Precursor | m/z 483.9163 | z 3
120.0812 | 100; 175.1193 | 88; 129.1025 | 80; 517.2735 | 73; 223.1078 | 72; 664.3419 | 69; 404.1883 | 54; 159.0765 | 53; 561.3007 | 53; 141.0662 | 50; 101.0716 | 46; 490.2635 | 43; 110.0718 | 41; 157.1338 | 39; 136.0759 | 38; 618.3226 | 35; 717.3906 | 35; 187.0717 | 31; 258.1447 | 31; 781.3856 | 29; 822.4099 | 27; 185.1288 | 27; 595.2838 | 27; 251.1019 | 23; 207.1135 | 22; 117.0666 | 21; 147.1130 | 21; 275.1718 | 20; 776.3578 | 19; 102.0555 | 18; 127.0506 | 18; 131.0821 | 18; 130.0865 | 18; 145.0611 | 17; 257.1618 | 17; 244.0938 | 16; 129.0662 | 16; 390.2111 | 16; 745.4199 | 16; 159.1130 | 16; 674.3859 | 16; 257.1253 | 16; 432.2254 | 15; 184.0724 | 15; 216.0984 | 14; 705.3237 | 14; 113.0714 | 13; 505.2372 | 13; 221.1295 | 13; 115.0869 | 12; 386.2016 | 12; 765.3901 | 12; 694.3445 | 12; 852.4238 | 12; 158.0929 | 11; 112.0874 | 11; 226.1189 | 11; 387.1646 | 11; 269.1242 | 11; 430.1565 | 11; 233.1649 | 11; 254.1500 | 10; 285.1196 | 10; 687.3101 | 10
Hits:
  ADQDKFALASQQK (0.99)
Modified residues: none
Theoretical neutral mass: 1448.7260 Da
Mass error: +0.8 ppm
Taxon: Bordetella bronchiseptica
Neutral mass: 1448.727 Da
Stretches of unproven order: A1-D2, Q3-D4, K5-F6, S10-Q11
Assigned peaks: [(101.0716, "imm Q"), (120.0812, "imm F"), (129.1025, "y1-H2O"), (130.0865, "y1-NH3"), (147.1130, "y1"), (159.0765, "a2"), (187.0717, "b2"), (257.1618, "y2-H2O"), (258.1447, "y2-NH3"), (275.1718, "y2"), (386.2016, "y3-NH3"), (430.1565, "b4"), (490.2635, "y4"), (561.3007, "y5"), (674.3859, "y6"), (687.3101, "b6-H2O"), (705.3237, "b6"), (745.4199, "y7"), (776.3578, "b7")]
Apparently also in the isolation window: GSGTFLNDR (2+, m/z 483.74): b2 145.0611, y1 175.1193, y3 404.1883, y4 517.2735, y5 664.3419, y6 765.3901, y7 822.4099

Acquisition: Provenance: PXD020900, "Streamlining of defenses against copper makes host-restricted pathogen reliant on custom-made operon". The sample is from Bordetella bronchiseptica. Digestion of the proteins employed trypsin. These spectra were measured on Q Exactive.